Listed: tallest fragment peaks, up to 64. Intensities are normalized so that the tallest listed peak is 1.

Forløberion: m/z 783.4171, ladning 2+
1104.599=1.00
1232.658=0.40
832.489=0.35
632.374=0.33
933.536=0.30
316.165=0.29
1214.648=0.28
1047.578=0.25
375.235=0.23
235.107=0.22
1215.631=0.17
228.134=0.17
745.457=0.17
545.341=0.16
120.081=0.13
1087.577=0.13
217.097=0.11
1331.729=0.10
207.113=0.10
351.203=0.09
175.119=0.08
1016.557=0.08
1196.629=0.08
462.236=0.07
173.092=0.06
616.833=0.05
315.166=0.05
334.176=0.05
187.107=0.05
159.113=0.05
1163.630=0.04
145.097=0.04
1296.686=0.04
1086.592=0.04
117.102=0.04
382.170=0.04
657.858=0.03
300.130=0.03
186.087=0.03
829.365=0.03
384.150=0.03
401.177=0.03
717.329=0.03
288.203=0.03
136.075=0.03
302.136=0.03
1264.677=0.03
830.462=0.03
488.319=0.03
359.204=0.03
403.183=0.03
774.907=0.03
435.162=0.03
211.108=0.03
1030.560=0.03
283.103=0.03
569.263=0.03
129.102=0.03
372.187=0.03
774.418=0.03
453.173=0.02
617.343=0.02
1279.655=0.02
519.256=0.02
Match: FSVQGNTSLSGISLR (0.99)
Modifications: none; Elemental formula: C67H112N20O23; Theoretical neutral mass: 1564.8209 Da; Precursor error: -0.8 ppm; Explained intensity: 85%; Cleavages seen: 13 of 14; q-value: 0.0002; Order not fixed by the main ion series: F1-S2
Peak identities:
1104.599 → y11
1232.658 → y12
832.489 → y8
632.374 → y6
933.536 → y9
316.165 → b3-H2O
1214.648 → y12-H2O
1047.578 → y10
375.235 → y3
235.107 → b2
1215.631 → y12-NH3
228.134 → int VQ
745.457 → y7
545.341 → y5
120.081 → imm(F)
1087.577 → y11-NH3
217.097 → b2-H2O
1331.729 → y13
207.113 → a2
175.119 → y1
462.236 → b4
616.833 → y12 2+
315.166 → int SVQ
334.176 → b3
187.107 → int SV
159.113 → int SV-CO
1086.592 → y11-H2O
657.858 → y13-NH3 2+
300.130 → int QGN
186.087 → int QG
401.177 → int QGNT
288.203 → y2
488.319 → y4
774.907 → precursor-NH3 2+
1030.560 → y10-NH3
372.187 → int SVQG
774.418 → precursor-H2O 2+
519.256 → b5

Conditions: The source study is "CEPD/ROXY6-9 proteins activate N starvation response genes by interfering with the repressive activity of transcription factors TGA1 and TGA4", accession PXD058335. The sample was taken from Arabidopsis thaliana. The sample: strain: Col-0; material: root; treatment: biotin 150 µM, 1 h; extract: streptavidin pull-down of biotinylated proteins. Proteins were digested with trypsin. Data were collected on Q Exactive HF. Fragments with a clear isotope pattern were recalculated as singly charged ions.